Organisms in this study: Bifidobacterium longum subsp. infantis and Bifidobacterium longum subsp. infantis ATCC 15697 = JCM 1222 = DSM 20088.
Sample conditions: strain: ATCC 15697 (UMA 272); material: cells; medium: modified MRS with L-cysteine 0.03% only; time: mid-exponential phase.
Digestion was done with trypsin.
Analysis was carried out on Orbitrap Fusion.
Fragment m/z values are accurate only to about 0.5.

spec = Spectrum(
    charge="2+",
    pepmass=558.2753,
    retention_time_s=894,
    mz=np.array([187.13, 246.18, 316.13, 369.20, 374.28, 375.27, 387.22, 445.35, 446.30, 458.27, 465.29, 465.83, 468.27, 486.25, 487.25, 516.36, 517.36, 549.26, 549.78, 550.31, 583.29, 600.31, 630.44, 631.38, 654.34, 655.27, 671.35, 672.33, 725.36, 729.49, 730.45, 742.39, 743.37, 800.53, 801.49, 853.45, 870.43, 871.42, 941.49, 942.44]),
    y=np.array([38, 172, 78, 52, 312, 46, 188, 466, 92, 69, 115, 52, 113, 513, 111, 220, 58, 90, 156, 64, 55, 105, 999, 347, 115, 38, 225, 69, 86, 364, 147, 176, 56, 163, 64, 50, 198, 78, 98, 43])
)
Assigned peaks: 630.44 is y6; 486.25 is b5; 445.35 is y4; 729.49 is y7; 631.38 is y6 M+1; 374.28 is y3; 671.35 is b7; 516.36 is y5; 870.43 is b9; 387.22 is b4; 742.39 is b8; 246.18 is y2; 800.53 is y8; 730.45 is y7 M+1; 654.34 is b7-NH3; 465.29 is y9 2+; 468.27 is b5-H2O; 487.25 is b5 M+1; 600.31 is b6; 941.49 is b10; 446.30 is y4 M+1; 549.26 is parent-H2O 2+; 725.36 is b8-NH3; 316.13 is b3; 871.42 is b9 M+1; 672.33 is b7 M+1; 458.27 is a5; 801.49 is y8 M+1; 517.36 is y5 M+1; 743.37 is b8 M+1; 583.29 is b6-NH3; 369.20 is b4-H2O; 853.45 is b9-NH3; 375.27 is y3 M+1; 942.44 is b10 M+1; 187.13 is b2; 655.27 is b7-NH3 M+1
Proposed peptide: ADEAVNAAQAR (high)
PTMs: none
Calculated monoisotopic mass: 1114.5367 Da
Precursor mass error: -0.6 ppm
Share of listed intensity explained: 96%
Bond coverage: 9 of 10
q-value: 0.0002
Order not fixed by the main ion series: A1-D2